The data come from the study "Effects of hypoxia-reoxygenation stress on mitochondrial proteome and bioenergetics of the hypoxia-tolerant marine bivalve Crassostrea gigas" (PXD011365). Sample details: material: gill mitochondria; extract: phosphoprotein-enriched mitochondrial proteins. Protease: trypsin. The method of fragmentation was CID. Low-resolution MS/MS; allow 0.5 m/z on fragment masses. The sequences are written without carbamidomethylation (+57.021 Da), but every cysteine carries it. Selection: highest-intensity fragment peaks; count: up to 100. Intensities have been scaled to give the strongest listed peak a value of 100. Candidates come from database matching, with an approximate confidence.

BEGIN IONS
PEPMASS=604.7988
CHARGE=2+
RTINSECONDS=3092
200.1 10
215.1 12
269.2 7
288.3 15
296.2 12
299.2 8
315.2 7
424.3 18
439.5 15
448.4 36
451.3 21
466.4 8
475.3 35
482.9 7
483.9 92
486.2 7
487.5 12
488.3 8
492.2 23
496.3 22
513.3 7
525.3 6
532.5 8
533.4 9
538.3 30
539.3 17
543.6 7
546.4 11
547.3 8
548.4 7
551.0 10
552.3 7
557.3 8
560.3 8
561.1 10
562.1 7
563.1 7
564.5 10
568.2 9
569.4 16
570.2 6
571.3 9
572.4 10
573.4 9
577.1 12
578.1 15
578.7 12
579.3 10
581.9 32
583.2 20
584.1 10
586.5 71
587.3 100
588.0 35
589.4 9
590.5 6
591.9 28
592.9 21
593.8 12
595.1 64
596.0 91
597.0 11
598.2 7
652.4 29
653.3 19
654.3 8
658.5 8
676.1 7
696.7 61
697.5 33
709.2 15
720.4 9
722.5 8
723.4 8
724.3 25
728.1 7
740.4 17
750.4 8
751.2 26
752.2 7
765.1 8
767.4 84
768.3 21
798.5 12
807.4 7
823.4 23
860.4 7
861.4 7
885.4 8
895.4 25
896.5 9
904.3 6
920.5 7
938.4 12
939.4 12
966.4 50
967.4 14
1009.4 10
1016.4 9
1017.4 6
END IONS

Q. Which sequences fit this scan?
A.
  EIAQDNSYLR [0.99]

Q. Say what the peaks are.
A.
215.1: a2
288.3: y2
296.2: b3-H2O
424.3: b4-H2O
448.4: y7++
451.3: y3
483.9: y8++
538.3: y4
557.3: b5
596.0: precursor-H2O++
652.4: y5
740.4: b7-H2O
750.4: y6-NH3
767.4: y6
768.3: y6 isotope
895.4: y7
896.5: y7 isotope
904.3: b8-NH3
966.4: y8
967.4: y8 isotope
1016.4: b9-H2O